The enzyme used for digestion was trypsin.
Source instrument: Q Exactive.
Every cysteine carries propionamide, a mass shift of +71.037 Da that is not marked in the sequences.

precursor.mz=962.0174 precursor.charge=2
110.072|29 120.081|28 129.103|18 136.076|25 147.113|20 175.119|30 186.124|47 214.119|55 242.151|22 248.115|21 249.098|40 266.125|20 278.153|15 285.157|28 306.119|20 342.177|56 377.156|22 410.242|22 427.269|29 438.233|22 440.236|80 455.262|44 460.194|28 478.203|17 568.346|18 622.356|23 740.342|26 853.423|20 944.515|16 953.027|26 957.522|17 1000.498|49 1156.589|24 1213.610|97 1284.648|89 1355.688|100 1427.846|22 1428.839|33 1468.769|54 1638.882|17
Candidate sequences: {"NVAGLLAAGGVFLNADHQR": "99%"}
Theoretical neutral mass: 1922.0122 Da; Precursor error: +4.2 ppm; Bonds covered: 13 of 18; Neutral mass: 1922.020 Da
Fragment assignments:
  110.072 immonium H
  120.081 immonium F
  175.119 y1
  186.124 a2
  214.119 b2
  242.151 int. AGL
  266.125 int. HQ
  285.157 b3
  342.177 b4
  427.269 a5
  438.233 b5-NH3
  440.236 y3
  455.262 b5
  568.346 b6
  622.356 b7-NH3
  740.342 y6
  853.423 y7
  1000.498 y8
  1156.589 y10
  1213.610 y11
  1284.648 y12
  1355.688 y13
  1468.769 y14
  1638.882 y16